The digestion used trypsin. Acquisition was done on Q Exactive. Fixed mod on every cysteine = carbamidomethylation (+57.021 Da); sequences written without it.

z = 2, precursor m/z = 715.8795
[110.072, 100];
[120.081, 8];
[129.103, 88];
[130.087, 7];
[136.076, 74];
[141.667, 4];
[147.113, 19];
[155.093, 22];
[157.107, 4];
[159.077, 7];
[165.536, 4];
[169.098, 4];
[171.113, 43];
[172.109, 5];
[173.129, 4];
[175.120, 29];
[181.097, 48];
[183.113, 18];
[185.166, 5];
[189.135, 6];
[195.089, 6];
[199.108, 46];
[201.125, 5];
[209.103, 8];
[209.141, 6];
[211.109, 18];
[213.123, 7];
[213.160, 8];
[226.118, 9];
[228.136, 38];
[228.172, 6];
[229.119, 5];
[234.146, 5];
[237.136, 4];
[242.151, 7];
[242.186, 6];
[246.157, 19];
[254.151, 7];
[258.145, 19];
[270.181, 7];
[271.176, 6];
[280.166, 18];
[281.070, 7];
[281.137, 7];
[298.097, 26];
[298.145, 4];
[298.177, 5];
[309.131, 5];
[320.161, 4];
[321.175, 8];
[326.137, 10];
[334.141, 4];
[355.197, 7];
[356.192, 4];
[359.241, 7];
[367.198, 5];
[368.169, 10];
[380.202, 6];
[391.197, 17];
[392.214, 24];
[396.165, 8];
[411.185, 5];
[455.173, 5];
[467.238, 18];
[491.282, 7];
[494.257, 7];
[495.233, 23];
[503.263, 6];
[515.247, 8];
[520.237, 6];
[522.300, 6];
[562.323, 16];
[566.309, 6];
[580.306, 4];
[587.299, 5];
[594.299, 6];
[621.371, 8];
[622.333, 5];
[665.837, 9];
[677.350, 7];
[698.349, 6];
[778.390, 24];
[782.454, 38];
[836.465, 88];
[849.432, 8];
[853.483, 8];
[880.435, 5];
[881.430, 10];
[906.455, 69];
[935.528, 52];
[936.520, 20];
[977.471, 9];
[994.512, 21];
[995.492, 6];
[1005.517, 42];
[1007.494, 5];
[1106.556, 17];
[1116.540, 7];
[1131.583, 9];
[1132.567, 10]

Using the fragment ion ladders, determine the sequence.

Precursor at m/z 715.8795 and 2+, hence neutral mass 1429.744 Da.

In the y series, reading runs from the C-terminus and begins at water plus a proton (19.018):
y1 147.113: +128.095 = K
y2 234.146: +87.033 = S
y3 321.175: +87.029 = S
y4 392.214: +71.039 = A
y5 491.282: +99.068 = V
y6 562.323: +71.041 = A
y7 677.350: +115.027 = D
y8 778.390: +101.040 = T
y9 849.432: +71.042 = A
y10 906.455: +57.023 = G
y11 1005.517: +99.062 = V
y12 1106.556: +101.039 = T
Intact peptide (MH+) less the final y ion: 324.20 = an unresolved gap

From these steps alone: [324.20 Da]TVGATDAVASSK.

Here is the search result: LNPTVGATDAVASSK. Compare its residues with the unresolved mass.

324.20: LNP, 324.180 by calculation
Whole peptide: calculated 1429.741 Da, measured 1429.744.

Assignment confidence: almost certain, 99%
Peak identities:
| m/z | ion |
|---|---|
| 129.103 | y1-H2O+ |
| 130.087 | y1-NH3+ |
| 147.113 | y1+ |
| 211.109 | b2-NH3+ |
| 228.136 | b2+ |
| 234.146 | y2+ |
| 242.151 | AVA internal |
| 258.145 | TVG internal |
| 280.166 | PTV-H2O internal |
| 298.177 | PTV internal |
| 321.175 | y3+ |
| 355.197 | PTVG internal |
| 392.214 | y4+ |
| 491.282 | y5+ |
| 494.257 | y11-H2O++ |
| 503.263 | y11++ |
| 562.323 | y6+ |
| 677.350 | y7+ |
| 778.390 | y8+ |
| 849.432 | y9+ |
| 906.455 | y10+ |
| 1005.517 | y11+ |
| 1106.556 | y12+ |